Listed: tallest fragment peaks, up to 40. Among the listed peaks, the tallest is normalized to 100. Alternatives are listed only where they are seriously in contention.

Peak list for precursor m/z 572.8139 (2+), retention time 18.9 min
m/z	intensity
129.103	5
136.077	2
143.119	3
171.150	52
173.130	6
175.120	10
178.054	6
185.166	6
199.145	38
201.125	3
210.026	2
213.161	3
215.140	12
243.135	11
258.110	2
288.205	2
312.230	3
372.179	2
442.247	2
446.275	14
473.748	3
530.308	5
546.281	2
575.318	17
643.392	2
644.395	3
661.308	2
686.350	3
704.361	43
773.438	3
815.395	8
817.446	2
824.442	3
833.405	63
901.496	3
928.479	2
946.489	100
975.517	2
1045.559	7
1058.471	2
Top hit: VVIEEEGTIR, probability 0.99
Mods: none | Molecular formula: C49H85N13O18 | Calculated mass: 1143.6136 Da | Precursor error: -0.3 ppm | Species: Kuenenia stuttgartiensis | Neutral mass: 1143.613 Da
Assignments: 175.120 y1; 288.205 y2; 446.275 y4; 575.318 y5; 704.361 y6; 833.405 y7; 946.489 y8; 473.748 y8++; 1045.559 y9; 199.145 b2; 312.230 b3; 686.350 y6-H2O; 815.395 y7-H2O; 928.479 y8-H2O; 171.150 a2; 185.166 int. VI-CO; 213.161 int. VI; 215.140 int. TI; 243.135 int. IE; 372.179 int. IEE

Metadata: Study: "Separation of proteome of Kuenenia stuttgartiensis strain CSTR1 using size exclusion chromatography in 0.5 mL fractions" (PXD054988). The sample analysed here came from Candidatus Kuenenia stuttgartensis. Sample conditions: run type: fraction series; strain: CSTR1; material: cell extract; extract: size exclusion fraction F4 (0.5 mL); fraction: F4. Protease: trypsin. Fragmentation by HCD; spectra measured on Orbitrap Fusion.